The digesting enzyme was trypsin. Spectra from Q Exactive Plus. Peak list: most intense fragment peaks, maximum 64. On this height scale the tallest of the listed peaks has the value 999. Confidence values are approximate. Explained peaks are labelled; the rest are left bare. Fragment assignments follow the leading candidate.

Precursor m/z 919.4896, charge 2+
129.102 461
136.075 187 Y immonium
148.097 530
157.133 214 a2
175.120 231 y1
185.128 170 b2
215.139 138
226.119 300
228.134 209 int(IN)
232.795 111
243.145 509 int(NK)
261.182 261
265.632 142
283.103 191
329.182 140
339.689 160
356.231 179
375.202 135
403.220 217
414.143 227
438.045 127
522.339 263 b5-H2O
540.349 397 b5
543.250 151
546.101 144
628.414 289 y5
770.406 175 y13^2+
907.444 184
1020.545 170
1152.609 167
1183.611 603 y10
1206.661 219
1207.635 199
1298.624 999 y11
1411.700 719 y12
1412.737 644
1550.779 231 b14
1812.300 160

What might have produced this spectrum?
AINKLN(deam)GYGYDNLILR, probability 98%

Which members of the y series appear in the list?
y1, y5, y10, y11, y12 and y13.

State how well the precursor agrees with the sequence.
The calculated m/z equals 919.4940; accordingly, the error equals -4.8 ppm.

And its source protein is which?
Eukaryotic translation initiation factor 3 subunit G (AT9943_LOCUS10712, A0A7G2EKT1), residues 515 to 530 (other genes whose proteins hold it: 9).

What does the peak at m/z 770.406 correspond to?
The peak at m/z 770.406 comes from y13^2+, that is, the last 13 residues (KLNGYGYDNLILR), charge 2+.